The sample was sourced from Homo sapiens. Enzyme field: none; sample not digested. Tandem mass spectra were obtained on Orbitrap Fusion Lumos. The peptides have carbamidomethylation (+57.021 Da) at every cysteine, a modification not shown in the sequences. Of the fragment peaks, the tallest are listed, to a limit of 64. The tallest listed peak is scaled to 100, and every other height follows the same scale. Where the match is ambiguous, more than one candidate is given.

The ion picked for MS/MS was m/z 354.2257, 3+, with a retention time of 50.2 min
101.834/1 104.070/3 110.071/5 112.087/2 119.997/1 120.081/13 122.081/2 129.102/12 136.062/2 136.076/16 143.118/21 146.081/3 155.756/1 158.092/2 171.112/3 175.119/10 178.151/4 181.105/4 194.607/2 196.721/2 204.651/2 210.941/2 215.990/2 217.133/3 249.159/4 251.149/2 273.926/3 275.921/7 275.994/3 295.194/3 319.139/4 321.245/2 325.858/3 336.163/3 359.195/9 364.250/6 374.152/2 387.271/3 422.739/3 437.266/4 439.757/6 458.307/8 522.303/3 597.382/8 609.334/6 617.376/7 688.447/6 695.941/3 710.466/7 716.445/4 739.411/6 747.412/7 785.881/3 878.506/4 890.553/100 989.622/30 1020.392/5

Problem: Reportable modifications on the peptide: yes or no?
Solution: No modifications to list.

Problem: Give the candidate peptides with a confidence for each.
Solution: AVYLRALVR (confidence 99%)

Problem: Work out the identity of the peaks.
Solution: [(175.119, "y1"), (387.271, "y3"), (458.307, "y4"), (364.250, "y6++"), (890.553, "y7"), (989.622, "y8"), (171.112, "b2"), (158.092, "y1-NH3"), (597.382, "y5-NH3"), (710.466, "y6-NH3"), (437.266, "y7-NH3++"), (143.118, "a2"), (112.087, "R-NH3 immonium"), (136.076, "Y immonium")]

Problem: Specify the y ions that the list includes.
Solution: y1, y3, y4, y6, y7 and y8.